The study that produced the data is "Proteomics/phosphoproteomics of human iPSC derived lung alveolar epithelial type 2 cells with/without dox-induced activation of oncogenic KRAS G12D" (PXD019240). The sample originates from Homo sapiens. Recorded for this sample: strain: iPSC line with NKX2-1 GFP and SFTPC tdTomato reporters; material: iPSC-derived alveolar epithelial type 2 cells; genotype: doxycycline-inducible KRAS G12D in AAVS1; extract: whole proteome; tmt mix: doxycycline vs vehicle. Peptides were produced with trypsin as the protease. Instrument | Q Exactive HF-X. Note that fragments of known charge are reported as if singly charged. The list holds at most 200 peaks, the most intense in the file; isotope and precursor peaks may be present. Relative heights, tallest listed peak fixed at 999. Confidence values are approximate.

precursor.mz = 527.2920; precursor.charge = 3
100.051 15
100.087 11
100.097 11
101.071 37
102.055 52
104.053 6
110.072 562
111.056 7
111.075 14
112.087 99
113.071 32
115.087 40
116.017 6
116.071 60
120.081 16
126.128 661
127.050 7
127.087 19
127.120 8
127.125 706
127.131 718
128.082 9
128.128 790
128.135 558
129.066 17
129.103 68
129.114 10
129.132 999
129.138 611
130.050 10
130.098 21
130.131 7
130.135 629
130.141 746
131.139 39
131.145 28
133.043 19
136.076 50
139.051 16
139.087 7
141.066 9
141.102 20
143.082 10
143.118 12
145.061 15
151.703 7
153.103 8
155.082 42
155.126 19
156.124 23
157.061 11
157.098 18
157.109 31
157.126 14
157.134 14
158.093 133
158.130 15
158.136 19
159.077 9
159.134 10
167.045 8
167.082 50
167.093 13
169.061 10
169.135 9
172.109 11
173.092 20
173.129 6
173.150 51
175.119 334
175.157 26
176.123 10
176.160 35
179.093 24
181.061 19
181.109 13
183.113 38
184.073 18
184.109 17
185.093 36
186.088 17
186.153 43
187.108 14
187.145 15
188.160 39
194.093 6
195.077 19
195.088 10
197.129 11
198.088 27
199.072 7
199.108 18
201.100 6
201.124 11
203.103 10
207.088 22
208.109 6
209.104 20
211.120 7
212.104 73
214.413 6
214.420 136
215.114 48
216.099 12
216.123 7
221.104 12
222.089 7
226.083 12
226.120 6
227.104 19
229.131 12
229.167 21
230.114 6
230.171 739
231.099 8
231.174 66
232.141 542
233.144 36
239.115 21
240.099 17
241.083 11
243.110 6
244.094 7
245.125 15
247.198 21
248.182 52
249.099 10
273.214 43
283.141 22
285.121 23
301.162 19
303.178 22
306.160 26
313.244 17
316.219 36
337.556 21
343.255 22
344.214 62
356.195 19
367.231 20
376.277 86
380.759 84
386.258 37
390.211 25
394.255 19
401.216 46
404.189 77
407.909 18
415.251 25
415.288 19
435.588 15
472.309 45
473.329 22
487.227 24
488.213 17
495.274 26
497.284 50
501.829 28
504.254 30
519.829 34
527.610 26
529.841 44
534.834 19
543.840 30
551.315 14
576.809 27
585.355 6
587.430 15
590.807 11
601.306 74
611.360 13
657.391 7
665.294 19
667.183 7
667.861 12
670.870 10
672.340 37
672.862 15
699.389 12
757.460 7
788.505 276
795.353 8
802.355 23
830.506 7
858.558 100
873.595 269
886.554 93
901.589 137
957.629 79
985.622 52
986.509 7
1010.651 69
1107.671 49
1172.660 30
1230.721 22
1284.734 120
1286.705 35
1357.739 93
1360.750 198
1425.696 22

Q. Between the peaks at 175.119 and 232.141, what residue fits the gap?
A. Spacing 57.022 -> glycine (G), residue mass 57.021.

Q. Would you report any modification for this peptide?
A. Yes, list a TMT 6/10/11-plex tag on the N-terminus, a TMT 6/10/11-plex tag on K5 and oxidation on M8.

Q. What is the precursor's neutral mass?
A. Take the m/z, subtract 1.00728, multiply what remains by 3, and you get 1578.854 Da.

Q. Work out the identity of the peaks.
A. 175.12 = y1; 232.14 = y2; 344.21 = b1; 415.25 = b2; 886.55 = b5; 985.62 = b6; 543.84 = b7++; 157.11 = y1-H2O; 158.09 = y1-NH3; 215.11 = y2-NH3; 1172.66 = y10-CH4SO; 534.83 = b7-H2O++; 1284.73 = b9-CH4SO; 316.22 = a1; 858.56 = a5; 957.63 = a6; 186.09 = int AGG; 472.31 = int GGK(tmt); 104.05 = Imm-M; 112.09 = Imm-R-NH3; 129.11 = Imm-R; 230.17 = intact tag; 126.13 = reporter ion; 127.12 = reporter ion; 127.13 = reporter ion; 127.13 = reporter ion; 128.13 = reporter ion; 128.14 = reporter ion; 129.13 = reporter ion; 129.14 = reporter ion; 130.13 = reporter ion; 130.14 = reporter ion; 130.14 = reporter ion; 131.14 = reporter ion; 131.15 = reporter ion; 176.12 = y1 M+1; 231.17 = intact tag M+1; 233.14 = y2 M+1

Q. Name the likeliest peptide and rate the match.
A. (tmt)-NAGGK(tmt)VTM(ox)DGR
Assignment confidence: secure, 99%

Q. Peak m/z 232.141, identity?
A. The ion observed at m/z 232.141 is y2. It represents the last 2 residues (GR), charge 1+.

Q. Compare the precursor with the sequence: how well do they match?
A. The error is -0.8 ppm, given a calculated m/z of 527.2924.